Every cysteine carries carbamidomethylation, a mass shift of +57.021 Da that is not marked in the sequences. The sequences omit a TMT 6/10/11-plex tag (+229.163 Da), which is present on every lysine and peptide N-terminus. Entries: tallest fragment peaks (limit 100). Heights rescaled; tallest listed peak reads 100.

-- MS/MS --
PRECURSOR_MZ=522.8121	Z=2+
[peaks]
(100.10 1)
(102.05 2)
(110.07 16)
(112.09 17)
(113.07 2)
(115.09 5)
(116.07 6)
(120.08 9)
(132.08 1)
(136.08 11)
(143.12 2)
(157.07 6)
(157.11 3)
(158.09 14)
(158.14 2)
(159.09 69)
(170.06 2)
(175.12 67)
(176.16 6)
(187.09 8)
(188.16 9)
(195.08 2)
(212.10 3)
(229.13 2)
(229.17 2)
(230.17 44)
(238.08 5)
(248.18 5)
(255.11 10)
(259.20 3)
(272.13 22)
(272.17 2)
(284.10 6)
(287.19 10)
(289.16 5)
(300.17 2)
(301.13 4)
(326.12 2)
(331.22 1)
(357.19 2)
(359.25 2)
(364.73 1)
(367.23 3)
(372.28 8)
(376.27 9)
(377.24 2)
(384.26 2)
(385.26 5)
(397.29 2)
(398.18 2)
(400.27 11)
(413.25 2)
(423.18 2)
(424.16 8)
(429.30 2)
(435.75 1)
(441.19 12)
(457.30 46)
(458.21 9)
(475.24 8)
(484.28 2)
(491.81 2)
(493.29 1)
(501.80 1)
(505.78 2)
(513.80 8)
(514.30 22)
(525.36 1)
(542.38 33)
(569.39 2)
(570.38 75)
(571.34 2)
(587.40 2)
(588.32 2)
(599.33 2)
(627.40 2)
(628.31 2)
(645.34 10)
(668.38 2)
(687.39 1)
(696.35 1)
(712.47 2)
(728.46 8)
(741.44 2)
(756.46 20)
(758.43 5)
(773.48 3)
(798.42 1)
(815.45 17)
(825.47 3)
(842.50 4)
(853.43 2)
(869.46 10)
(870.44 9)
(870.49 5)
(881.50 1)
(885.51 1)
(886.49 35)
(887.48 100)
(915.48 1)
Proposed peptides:
  GLGIWNR (confident, 99%)
PTMs: only the fixed ones; Theoretical neutral mass: 1043.6079 Da; Matched intensity: 57%; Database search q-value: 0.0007; Protein match: Macrophage mannose receptor 1-like (NEMVEDRAFT_v1g196785, A7RGD7); Residues: 919-925; Species: Nematostella vectensis; Measured neutral mass: 1043.610 Da; Order not fixed by the main ion series: none
Fragment ions:
  112.09 imm. R-NH3
  157.11 y1-H2O
  158.09 y1-NH3
  159.09 imm. W
  175.12 y1
  230.17 whole tag
  259.20 a1
  272.13 y2-NH3
  272.17 internal IW-CO
  287.19 b1
  289.16 y2
  300.17 internal IW
  301.13 internal WN
  357.19 internal GIW
  372.28 a2
  400.27 b2
  429.30 a3
  457.30 b3
  458.21 y3-NH3
  475.24 y3
  513.80 precursor-H2O++
  514.30 precursor-NH3++
  542.38 a4
  570.38 b4
  588.32 y4
  628.31 y5-NH3
  645.34 y5
  728.46 a5
  756.46 b5
  758.43 y6

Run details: In terms of species, the sample is from Nematostella vectensis. Experimental condition: material: decellularized mesoglea (extracellular matrix). Protein digestion was performed with trypsin. The instrument was Q Exactive.